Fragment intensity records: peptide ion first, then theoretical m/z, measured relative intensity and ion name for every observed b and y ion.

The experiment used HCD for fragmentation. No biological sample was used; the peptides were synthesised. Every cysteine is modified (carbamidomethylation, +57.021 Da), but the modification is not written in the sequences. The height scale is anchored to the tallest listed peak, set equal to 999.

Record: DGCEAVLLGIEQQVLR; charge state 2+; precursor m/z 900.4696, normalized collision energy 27
BEGIN PEAKS
#1 175.119:115 y_1
#2 288.203:80 y_2
#3 333.086:40 b_3
#4 462.129:63 b_4
#5 515.330:48 y_4
#6 533.166:195 b_5
#7 632.234:232 b_6
#8 643.389:55 y_5
#9 745.319:220 b_7
#10 772.431:265 y_6
#11 858.403:175 b_8
#12 885.515:169 y_7
#13 915.424:91 b_9
#14 942.537:999 y_8
#15 1055.621:502 y_9
#16 1168.705:465 y_10
#17 1267.773:168 y_11
#18 1338.810:77 y_12
END PEAKS

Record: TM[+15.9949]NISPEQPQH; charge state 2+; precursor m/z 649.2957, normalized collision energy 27
BEGIN PEAKS
#1 156.077:100 y_1
#2 249.090:437 b_2
#3 284.135:19 y_2
#4 363.133:371 b_3
#5 368.175:9 y_6^2
#6 381.188:484 y_3
#7 476.217:323 b_4
#8 509.247:54 y_4
#9 563.249:144 b_5
#10 598.772:20 y_10^2
#11 638.289:42 y_5
#12 660.302:7 b_6
#13 735.342:672 y_6
#14 789.345:17 b_7
#15 822.374:999 y_7
#16 917.403:69 b_8
#17 935.458:133 y_8
#18 1049.501:420 y_9
#19 1142.515:9 b_10
END PEAKS

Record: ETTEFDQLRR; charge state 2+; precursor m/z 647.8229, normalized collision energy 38
BEGIN PEAKS
#1 175.119:999 y_1
#2 231.098:380 b_2
#3 331.220:33 y_2
#4 332.145:64 b_3
#5 344.198:80 y_5^2
#6 417.733:276 y_6^2
#7 532.778:157 y_8^2
#8 572.363:198 y_4
#9 583.302:243 y_9^2
#10 687.390:73 y_5
#11 723.283:41 b_6
#12 834.458:111 y_6
#13 963.501:68 y_7
#14 1064.548:79 y_8
#15 1120.527:118 b_9
END PEAKS

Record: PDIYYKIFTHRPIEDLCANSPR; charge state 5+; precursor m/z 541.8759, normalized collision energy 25
BEGIN PEAKS
#1 136.589:11 y_2^2
#2 175.119:48 y_1
#3 180.106:12 y_3^2
#4 213.087:91 b_2
#5 237.127:31 y_4^2
#6 272.172:146 y_2
#7 272.646:25 y_5^2
#8 326.171:40 b_3
#9 352.661:89 y_6^2
#10 359.204:328 y_3
#11 390.700:5 b_6^2
#12 409.203:5 y_7^2
#13 447.242:6 b_7^2
#14 473.247:806 y_4
#15 478.922:13 b_11^3
#16 489.234:19 b_4
#17 544.284:539 y_5
#18 548.968:7 b_13^3
#19 591.982:26 b_14^3
#20 630.325:999 b_15^3
#21 652.298:16 b_5
#22 668.019:401 b_16^3
#23 685.358:28 y_17^3
#24 704.314:111 y_6
#25 717.880:15 b_11^2
#26 721.363:64 b_17^3
#27 780.393:13 b_6
#28 783.056:9 b_19^3
#29 887.470:10 b_14^2
#30 944.983:195 b_15^2
#31 1001.525:73 b_16^2
#32 1081.541:12 b_17^2
END PEAKS